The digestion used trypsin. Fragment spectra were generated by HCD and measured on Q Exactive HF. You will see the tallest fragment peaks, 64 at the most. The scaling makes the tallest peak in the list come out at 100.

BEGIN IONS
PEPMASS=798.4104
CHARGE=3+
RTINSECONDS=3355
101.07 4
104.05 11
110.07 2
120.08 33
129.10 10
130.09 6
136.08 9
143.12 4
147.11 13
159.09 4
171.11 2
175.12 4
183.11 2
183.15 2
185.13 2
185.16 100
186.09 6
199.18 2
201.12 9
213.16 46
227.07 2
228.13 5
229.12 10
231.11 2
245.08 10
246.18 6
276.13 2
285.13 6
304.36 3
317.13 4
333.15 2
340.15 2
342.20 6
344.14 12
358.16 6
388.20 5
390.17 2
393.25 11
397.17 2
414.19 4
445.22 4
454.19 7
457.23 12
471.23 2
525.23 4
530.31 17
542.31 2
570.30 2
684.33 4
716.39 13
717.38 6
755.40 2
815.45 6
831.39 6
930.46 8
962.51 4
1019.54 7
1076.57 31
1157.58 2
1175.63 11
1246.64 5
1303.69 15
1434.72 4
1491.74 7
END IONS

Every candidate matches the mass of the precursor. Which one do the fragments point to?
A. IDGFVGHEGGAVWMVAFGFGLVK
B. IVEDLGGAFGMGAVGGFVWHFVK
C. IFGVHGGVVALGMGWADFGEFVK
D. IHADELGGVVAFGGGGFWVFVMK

B: IVEDLGGAFGMGAVGGFVWHFVK. Match counts for b and y ions: 3 for A, 15 for B, 3 for C and 1 for D.

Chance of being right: 99%
Fragment ions:
104.05	imm M
110.07	imm H
120.08	imm F
129.10	y1-H2O
130.09	y1-NH3
143.12	internal LG-CO
147.11	y1
159.09	imm W
171.11	internal LG
185.16	a2
186.09	internal GGA
201.12	internal VE-CO
213.16	b2
227.07	internal ED-H2O
228.13	internal LGG
229.12	internal VE
245.08	internal ED
246.18	y2
276.13	internal GAF
285.13	internal HF
317.13	internal GMGA
333.15	internal GGAF
340.15	internal EDL-H2O
342.20	b3
344.14	internal VED
358.16	internal EDL
393.25	y3
457.23	b4
530.31	y4
716.39	y5
755.40	b8
815.45	y6
1019.54	y8
1076.57	y9
1175.63	y10
1303.69	y12
1491.74	y14